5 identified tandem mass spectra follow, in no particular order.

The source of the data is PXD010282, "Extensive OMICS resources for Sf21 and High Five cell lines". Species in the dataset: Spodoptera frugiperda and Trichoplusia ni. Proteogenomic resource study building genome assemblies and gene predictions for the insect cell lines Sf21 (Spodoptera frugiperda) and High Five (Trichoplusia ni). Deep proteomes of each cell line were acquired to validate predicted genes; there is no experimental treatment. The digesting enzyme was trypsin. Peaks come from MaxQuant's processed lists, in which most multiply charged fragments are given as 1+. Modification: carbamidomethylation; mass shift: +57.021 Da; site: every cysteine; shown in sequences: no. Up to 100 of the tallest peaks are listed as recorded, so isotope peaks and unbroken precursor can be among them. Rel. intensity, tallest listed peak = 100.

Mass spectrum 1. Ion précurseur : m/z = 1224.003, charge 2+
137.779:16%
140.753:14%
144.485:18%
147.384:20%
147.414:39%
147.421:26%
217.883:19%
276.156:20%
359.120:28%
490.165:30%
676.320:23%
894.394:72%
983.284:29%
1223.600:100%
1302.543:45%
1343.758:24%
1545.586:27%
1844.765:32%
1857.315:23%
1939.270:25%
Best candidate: MDQDLGEINENYMSEDTWEK
ID confidence: fairly confident, 90%
Other contenders: none in contention
Modified residues: none
Explained intensity: 40%
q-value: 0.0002
Ion assignments: 894.394 y7, 1302.543 y10, 1844.765 y15, 490.165 b4, 359.120 int. DQD, 1545.586 y12, 276.156 y2

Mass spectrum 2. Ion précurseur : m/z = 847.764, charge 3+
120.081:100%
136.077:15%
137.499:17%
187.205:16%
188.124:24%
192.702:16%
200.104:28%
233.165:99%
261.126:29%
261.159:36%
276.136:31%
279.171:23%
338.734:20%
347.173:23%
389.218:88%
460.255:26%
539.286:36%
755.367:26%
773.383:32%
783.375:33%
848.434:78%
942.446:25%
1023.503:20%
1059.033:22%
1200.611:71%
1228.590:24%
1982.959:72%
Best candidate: LFQAVPDGEREVPPQHTTPYFL
ID confidence: fairly confident, 90%
Other contenders: none in contention
Modified residues: none
Explained intensity: 66%
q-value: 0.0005
Ion assignments: 120.081 immonium F, 233.165 a2, 389.218 b3, 1982.959 y17, 1200.611 y10, 539.286 y4, 261.159 b2, 276.136 int. FQ, 261.126 int. PY, 200.104 int. QA, 460.255 b4, 279.171 y2, 347.173 int. FQA, 136.077 immonium Y

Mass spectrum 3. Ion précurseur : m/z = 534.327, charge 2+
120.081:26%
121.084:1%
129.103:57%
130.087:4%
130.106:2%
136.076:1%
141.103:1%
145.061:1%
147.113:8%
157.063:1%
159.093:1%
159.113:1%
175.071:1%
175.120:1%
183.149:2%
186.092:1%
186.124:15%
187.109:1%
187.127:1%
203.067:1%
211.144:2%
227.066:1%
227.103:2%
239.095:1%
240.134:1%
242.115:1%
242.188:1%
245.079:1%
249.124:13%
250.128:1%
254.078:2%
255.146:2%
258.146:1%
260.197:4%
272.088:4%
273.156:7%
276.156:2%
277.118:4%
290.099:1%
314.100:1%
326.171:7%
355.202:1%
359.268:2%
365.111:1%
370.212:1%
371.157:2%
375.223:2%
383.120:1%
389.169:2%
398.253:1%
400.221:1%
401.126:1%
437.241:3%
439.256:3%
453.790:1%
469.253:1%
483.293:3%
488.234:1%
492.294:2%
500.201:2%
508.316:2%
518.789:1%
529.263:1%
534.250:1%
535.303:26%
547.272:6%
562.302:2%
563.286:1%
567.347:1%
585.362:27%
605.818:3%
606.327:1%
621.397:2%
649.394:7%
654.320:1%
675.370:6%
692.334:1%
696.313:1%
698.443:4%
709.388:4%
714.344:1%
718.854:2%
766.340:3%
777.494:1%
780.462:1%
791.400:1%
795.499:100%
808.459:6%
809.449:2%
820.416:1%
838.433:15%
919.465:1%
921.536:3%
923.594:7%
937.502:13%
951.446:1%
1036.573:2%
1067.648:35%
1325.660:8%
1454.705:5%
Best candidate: SGKPLPEVLK
ID confidence: confident, 99%
Other contenders: none in contention
Modified residues: none
Explained intensity: 63%
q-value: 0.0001
Ion assignments: 795.499 y7, 129.103 y1-H2O, 1067.648 prec, 585.362 y5, 186.124 int. GK, 147.113 y1, 326.171 int. PEV, 649.394 int. PLPEVL, 273.156 b3, 923.594 y8, 808.459 b8, 698.443 y6, 260.197 y2, 709.388 b7, 130.087 y1-NH3, 439.256 int. LPEV, 437.241 int. PLPE, 921.536 b9, 483.293 b5, 227.103 int. PE, 359.268 y3, 183.149 int. PL-CO, 255.146 b3-H2O, 130.106 y1-H2O 13C, 211.144 int. PL, 398.253 y7++, 370.212 b4, 777.494 y7-H2O, 567.347 y5-H2O, 453.790 y8-NH3++, 187.127 int. GK 13C, 355.202 b7++, 780.462 a8, 242.188 y2-H2O, 145.061 b2

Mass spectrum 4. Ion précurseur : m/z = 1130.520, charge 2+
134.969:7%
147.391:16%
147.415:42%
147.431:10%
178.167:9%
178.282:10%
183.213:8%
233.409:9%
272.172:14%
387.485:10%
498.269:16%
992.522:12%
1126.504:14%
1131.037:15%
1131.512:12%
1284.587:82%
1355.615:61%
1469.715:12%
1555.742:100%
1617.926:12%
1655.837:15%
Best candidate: SSDTSQVSLASATSSSHEPEPR
ID confidence: fairly confident, 90%
Other contenders: none in contention
Modified residues: none
Explained intensity: 59%
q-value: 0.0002
Ion assignments: 1555.742 y15, 1284.587 y12, 1355.615 y13, 498.269 y4, 272.172 y2, 1126.504 y10

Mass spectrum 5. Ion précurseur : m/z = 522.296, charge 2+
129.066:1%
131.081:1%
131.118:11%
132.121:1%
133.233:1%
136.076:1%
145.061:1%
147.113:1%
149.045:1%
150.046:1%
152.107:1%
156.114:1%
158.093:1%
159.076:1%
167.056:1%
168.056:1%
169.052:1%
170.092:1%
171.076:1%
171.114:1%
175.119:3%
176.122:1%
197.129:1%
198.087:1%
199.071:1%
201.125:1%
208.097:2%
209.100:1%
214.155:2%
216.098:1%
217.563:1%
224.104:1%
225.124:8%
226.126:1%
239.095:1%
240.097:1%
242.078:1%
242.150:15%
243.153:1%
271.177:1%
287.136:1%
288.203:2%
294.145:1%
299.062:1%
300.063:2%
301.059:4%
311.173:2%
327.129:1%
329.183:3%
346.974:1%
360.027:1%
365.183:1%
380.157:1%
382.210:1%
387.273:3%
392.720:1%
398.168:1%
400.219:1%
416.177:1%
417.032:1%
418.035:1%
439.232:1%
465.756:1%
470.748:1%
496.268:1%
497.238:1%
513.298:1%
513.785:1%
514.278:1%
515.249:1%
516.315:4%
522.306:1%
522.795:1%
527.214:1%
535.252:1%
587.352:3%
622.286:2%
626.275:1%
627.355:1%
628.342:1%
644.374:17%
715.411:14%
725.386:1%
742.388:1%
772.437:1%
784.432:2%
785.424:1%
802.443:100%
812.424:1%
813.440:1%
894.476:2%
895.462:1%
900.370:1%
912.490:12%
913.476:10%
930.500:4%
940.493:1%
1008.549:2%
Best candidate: LQSAGAEVIR
ID confidence: confident, 99%
Other contenders: none in contention
Modified residues: none
Explained intensity: 81%
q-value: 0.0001
Ion assignments: 802.443 y8, 644.374 y6, 242.150 b2, 715.411 y7, 912.490 y9-H2O, 913.476 y9-NH3, 225.124 b2-NH3, 516.315 y4, 930.500 y9, 387.273 y3, 587.352 y5, 329.183 b3, 175.119 y1, 784.432 y8-H2O, 311.173 b3-H2O, 214.155 a2, 288.203 y2, 243.153 b2 13C, 216.098 int. QS, 785.424 y8-NH3, 392.720 y8-H2O++, 198.087 int. QS-H2O, 382.210 b4-H2O, 271.177 y2-NH3, 513.785 prec-NH3++, 287.136 int. QSA, 465.756 y9++, 226.126 b2-NH3 13C, 400.219 b4, 159.076 int. SA, 131.081 int. SA-CO, 176.122 y1 13C, 158.093 y1-NH3, 129.066 int. AG, 439.232 b5-H2O